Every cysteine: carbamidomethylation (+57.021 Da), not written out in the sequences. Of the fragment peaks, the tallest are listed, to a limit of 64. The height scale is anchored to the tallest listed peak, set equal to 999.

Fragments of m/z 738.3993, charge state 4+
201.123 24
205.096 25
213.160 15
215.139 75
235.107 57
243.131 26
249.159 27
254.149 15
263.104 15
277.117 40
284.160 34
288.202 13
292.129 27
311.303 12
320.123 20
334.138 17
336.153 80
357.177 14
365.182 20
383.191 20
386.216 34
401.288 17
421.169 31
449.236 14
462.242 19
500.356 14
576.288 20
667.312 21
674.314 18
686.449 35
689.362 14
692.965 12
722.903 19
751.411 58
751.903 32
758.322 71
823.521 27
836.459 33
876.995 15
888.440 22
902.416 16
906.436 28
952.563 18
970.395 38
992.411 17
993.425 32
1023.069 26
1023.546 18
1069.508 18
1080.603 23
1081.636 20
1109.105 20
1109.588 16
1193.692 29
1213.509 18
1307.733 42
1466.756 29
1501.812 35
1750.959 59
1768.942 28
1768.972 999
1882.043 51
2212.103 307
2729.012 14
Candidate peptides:
1) LTSGFEVTAYIPGIGHNLQEHSVVLIR - almost certain
Modifications: none
Chemical formula: C134H212N36O39
Theoretical neutral mass: 2949.5712 Da
Precursor mass error: -1.1 ppm
Matched intensity: 69%
Cleavages seen: 17 of 26
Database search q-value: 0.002
Fragment assignments: 1768.972 y16+, 336.153 int(TAY), 215.139 b2+, 1750.959 y16-H2O+, 751.411 y13++, 235.107 int(AY), 1882.043 y17+, 1307.733 y11+, 277.117 int(FE), 1501.812 y13+, 686.449 y6+, 284.160 b3-H2O+, 836.459 y15++, 421.169 int(SGFE), 1193.692 y10+, 906.436 b9+, 292.129 int(SGF), 823.521 y7+, 1023.069 y18++, 205.096 int(GF), 201.123 int(VT), 1080.603 y9+, 888.440 b9-H2O+, 576.288 int(PGIGHN), 1109.105 y20++, 722.903 y12++, 462.242 int(PGIGH), 1069.508 b10+, 952.563 y8+, 401.288 y3+, 334.138 int(GFE), 213.160 int(VL), 500.356 y4+, 449.236 int(TAYI), 288.202 y2+

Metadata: The study's record names Synechococcus sp. and Picosynechococcus sp. PCC 7002. Experimental condition: strain: PCC 7002; material: cells; medium: A+ medium, 37 °C, continuous light; treatment: biotin-phenol 2.5 mM 30 min then H2O2 10 mM 1 min (APEX2 labelling); extract: streptavidin enrichment of biotinylated proteins, on-bead trypsin digest. Proteins were cut into peptides with trypsin. The mass spectrometer used for acquisition was Q Exactive HF-X. Fragment m/z values are singly charged equivalents where a charge could be assigned, and as recorded otherwise.